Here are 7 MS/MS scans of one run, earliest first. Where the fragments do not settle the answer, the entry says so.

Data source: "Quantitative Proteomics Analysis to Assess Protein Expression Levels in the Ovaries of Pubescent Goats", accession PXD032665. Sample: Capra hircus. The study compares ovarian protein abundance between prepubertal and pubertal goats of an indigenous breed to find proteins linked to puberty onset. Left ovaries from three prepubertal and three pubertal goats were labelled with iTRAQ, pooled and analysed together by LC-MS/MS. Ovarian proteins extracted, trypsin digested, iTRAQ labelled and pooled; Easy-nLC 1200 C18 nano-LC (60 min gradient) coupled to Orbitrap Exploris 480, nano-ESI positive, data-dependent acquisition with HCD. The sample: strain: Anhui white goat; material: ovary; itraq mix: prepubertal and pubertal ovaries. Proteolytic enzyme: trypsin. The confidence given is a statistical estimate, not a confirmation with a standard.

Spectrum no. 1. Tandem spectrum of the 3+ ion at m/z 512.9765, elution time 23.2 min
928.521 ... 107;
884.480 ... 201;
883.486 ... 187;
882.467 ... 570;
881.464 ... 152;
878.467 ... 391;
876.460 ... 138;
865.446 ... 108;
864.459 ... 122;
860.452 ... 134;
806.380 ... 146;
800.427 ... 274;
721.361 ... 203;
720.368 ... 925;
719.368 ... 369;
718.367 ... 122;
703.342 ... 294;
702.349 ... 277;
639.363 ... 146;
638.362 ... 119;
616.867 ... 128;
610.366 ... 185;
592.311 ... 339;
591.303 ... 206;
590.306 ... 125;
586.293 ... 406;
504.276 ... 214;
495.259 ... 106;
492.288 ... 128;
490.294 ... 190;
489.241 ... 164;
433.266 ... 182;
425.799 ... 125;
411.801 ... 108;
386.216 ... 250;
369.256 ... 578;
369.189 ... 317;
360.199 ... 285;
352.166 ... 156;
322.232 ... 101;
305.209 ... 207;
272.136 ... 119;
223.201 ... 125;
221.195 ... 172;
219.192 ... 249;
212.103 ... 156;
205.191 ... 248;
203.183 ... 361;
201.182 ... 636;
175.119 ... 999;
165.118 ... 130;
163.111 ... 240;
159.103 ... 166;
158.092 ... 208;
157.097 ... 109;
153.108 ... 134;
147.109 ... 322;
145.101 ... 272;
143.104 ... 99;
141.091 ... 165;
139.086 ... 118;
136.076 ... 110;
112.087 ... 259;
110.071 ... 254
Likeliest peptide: (+304.21)-K(+304.21)LTPQ(+0.98)GQR - 85% or other - 15%
Mods: an iTRAQ 8-plex tag on the N-terminus, an iTRAQ 8-plex tag on K1 and deamidation on Q5; Calculated monoisotopic mass: 1535.9245 Da; Backbone bonds with an ion: 6 of 7; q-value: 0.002
Identified fragments:
175.119 → y1
360.199 → y3
489.241 → y4
586.293 → y5
800.427 → y7
369.256 → b1^2+
425.799 → b2^2+
158.092 → y1-NH3
112.087 → R-NH3 immonium
305.209 → tag ion

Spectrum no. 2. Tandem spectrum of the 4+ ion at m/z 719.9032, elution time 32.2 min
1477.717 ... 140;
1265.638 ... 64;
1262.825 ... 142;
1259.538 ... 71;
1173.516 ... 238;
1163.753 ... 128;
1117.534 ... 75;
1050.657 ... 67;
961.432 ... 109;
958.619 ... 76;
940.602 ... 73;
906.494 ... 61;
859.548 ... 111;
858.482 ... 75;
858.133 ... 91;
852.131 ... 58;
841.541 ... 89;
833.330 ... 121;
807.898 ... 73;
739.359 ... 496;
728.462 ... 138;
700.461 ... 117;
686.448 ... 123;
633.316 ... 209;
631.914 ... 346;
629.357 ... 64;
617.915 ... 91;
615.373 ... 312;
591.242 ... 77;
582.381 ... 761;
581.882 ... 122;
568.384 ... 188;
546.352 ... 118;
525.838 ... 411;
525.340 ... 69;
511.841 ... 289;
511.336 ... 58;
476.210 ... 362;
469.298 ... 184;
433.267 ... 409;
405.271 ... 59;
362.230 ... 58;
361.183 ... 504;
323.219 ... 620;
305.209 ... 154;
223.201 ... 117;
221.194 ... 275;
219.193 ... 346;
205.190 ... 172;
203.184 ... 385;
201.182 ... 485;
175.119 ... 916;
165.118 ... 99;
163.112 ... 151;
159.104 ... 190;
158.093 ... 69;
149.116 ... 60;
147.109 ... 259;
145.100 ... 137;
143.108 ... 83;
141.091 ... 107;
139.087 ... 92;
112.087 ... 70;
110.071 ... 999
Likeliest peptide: (+304.21)-FRQLSILVHPDK(+304.21)NQDDADR with an M+1 precursor - 85% or other - 15%
Mods: an iTRAQ 8-plex tag on the N-terminus and an iTRAQ 8-plex tag on K12; Calculated monoisotopic mass: 2874.5562 Da; Backbone bonds with an ion: 8 of 18; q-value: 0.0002
Identified fragments:
175.119 → y1
361.183 → y3
476.210 → y4
591.242 → y5
833.330 → y7
1265.638 → y8
633.316 → y8^2+
1477.717 → y10
739.359 → y10^2+
807.898 → y11^2+
158.093 → y1-NH3
110.071 → H immonium
112.087 → R-NH3 immonium

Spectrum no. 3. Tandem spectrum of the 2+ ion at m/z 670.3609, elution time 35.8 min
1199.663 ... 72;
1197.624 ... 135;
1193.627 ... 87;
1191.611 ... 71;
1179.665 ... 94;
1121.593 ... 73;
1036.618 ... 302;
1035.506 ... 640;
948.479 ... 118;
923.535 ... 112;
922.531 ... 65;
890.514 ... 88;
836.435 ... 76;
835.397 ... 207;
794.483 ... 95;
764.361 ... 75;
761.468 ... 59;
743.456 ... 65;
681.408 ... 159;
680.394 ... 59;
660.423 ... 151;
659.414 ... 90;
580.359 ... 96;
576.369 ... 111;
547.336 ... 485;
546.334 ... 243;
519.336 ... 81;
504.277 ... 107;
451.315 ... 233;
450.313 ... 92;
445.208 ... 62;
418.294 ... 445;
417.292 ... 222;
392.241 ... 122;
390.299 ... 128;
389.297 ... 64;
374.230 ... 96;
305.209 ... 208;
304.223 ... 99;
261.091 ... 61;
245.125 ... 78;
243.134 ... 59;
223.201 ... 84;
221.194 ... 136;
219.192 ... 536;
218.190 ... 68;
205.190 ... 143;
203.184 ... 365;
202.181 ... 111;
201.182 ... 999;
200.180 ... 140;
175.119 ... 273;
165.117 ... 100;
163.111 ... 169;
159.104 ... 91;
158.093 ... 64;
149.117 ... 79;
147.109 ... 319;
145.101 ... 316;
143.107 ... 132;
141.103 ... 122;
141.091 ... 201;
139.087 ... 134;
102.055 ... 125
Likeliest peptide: (+304.21)-SIAMEEISR - 75% or other - 25%
Identified fragments:
175.119 → y1
504.277 → y4
764.361 → y6
835.397 → y7
948.479 → y8
392.241 → b1
576.369 → b3
836.435 → b5
158.093 → y1-NH3
245.125 → y2-NH3
102.055 → E immonium

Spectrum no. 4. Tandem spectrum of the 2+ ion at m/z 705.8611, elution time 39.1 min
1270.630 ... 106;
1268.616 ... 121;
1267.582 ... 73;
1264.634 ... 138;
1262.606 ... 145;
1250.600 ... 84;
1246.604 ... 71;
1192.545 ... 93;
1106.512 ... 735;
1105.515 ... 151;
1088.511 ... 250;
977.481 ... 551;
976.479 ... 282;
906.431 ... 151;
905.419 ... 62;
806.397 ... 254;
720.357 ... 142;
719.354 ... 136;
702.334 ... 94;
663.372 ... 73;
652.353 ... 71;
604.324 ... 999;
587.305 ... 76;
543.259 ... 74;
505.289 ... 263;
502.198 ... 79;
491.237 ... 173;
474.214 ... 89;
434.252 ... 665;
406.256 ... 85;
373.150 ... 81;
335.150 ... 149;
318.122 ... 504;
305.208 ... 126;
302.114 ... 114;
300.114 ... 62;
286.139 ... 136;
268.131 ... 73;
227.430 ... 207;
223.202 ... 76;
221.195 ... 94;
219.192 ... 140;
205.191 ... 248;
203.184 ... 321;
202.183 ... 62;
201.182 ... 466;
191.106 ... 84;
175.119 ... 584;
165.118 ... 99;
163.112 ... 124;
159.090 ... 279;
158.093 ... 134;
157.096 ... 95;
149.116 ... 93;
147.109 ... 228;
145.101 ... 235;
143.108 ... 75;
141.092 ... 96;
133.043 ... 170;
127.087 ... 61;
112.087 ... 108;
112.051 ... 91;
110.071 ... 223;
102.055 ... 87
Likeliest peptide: (+304.21)-EAWDLGVC(+57.02)R with an M+1 precursor - 99%
Mods: an iTRAQ 8-plex tag on the N-terminus and carbamidomethylation on C8; Calculated monoisotopic mass: 1408.7076 Da; Backbone bonds with an ion: 7 of 8; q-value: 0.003
Identified fragments:
175.119 → y1
335.150 → y2
491.237 → y4
604.324 → y5
719.354 → y6
905.419 → y7
976.479 → y8
434.252 → b1
505.289 → b2
806.397 → b4
158.093 → y1-NH3
318.122 → y2-NH3
474.214 → y4-NH3
587.305 → y5-NH3
702.334 → y6-NH3
406.256 → a1
663.372 → a3
157.096 → GV internal
286.139 → DLG internal
302.114 → WD internal
373.150 → AWD internal
102.055 → E immonium
112.087 → R-NH3 immonium
133.043 → C(cam) immonium
159.090 → W immonium
720.357 → y6 isotope
977.481 → y8 isotope

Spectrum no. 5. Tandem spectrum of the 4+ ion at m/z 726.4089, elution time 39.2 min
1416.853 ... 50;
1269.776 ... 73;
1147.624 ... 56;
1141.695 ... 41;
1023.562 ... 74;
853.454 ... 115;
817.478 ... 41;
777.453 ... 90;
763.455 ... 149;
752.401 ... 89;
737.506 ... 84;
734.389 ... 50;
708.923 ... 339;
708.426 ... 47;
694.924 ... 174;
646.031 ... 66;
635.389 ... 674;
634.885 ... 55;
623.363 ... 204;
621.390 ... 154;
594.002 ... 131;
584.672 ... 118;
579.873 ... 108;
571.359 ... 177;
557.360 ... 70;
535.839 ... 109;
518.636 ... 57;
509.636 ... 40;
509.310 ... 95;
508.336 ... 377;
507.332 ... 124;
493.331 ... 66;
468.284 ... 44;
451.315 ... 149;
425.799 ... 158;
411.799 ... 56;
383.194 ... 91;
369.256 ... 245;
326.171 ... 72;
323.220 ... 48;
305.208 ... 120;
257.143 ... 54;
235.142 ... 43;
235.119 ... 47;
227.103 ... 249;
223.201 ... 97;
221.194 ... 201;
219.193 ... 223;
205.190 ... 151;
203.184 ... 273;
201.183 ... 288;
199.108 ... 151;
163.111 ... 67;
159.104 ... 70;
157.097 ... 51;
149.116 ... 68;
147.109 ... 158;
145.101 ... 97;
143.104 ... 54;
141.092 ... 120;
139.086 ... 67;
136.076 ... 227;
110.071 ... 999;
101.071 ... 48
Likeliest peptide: (+304.21)-K(+304.21)LYGAQFHPEVGLTEN(+0.98)GK(+304.21) with an M+1 precursor - 90%
Mods: an iTRAQ 8-plex tag on the N-terminus, an iTRAQ 8-plex tag on K1, deamidation on N16 and an iTRAQ 8-plex tag on K18; Calculated monoisotopic mass: 2900.6164 Da; Backbone bonds with an ion: 16 of 17
Identified fragments:
451.315 → y1
508.336 → y2
623.363 → y3
752.401 → y4
853.454 → y5
1023.562 → y7
737.506 → b1
369.256 → b1^2+
425.799 → b2^2+
507.332 → b3^2+
535.839 → b4^2+
571.359 → b5^2+
1269.776 → b6
635.389 → b6^2+
1416.853 → b7
708.923 → b7^2+
777.453 → b8^2+
518.636 → b8^3+
594.002 → b10^3+
646.031 → b12^3+
734.389 → y4-H2O
157.097 → VG internal
199.108 → PE-CO internal
227.103 → PE internal
235.119 → HP internal
326.171 → PEV internal
383.194 → PEVG internal
101.071 → Q immonium
110.071 → H immonium
136.076 → Y immonium

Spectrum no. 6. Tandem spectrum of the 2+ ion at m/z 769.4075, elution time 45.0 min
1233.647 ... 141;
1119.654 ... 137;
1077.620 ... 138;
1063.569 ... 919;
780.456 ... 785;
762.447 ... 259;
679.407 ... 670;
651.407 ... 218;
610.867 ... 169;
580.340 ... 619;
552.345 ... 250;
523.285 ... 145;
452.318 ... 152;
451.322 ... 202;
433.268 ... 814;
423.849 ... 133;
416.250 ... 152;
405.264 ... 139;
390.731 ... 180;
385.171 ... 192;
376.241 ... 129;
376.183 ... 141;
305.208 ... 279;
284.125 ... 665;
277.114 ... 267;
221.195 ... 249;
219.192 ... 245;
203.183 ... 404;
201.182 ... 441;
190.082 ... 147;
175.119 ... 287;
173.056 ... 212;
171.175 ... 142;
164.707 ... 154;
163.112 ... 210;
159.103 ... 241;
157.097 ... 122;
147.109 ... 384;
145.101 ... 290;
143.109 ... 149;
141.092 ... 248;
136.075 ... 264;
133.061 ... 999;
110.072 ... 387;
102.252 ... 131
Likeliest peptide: (+304.21)-QFVTPADVVSGN - 99%
Mods: an iTRAQ 8-plex tag on the N-terminus; Calculated monoisotopic mass: 1536.8091 Da; Backbone bonds with an ion: 9 of 11
Identified fragments:
133.061 → y1
190.082 → y2
277.114 → y3
376.183 → y4
433.268 → b1
580.340 → b2
679.407 → b3
780.456 → b4
1063.569 → b7
173.056 → y2-NH3
762.447 → b4-H2O
552.345 → a2
651.407 → a3
284.125 → PAD internal
385.171 → TPAD internal

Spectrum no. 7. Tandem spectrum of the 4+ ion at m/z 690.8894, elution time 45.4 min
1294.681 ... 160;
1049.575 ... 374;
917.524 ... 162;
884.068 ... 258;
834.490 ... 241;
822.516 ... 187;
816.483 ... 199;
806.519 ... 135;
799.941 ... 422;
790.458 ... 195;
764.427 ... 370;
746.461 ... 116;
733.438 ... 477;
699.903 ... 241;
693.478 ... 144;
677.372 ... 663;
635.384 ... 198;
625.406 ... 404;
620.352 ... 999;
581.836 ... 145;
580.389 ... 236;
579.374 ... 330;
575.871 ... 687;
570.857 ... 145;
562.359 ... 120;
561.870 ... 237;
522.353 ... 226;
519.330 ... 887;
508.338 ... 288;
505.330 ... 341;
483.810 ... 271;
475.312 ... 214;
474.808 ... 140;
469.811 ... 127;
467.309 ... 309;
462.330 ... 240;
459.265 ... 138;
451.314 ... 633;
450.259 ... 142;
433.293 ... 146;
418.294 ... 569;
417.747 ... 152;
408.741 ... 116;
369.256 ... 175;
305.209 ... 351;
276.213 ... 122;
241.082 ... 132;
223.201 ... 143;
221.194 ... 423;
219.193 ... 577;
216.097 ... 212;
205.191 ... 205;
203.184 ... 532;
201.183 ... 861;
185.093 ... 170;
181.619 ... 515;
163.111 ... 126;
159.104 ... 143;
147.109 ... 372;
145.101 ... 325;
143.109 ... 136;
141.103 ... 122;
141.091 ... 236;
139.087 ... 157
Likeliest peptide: (+304.21)-ISDLTTNLAEEEE(+57.02)K(+304.21)AK(+304.21) - 65% or (+304.21)-ISDLTTNLAEEE(+57.02)EK(+304.21)AK(+304.21) - 5% or other - 30%
Identified fragments (first sequence):
451.314 → y1
522.353 → y2
570.857 → y4^2+
635.384 → y5^2+
699.903 → y6^2+
764.427 → y7^2+
799.941 → y8^2+
418.294 → b1
505.330 → b2
620.352 → b3
733.438 → b4
834.490 → b5
1049.575 → b7
816.483 → b5-H2O
917.524 → b6-H2O
305.209 → tag ion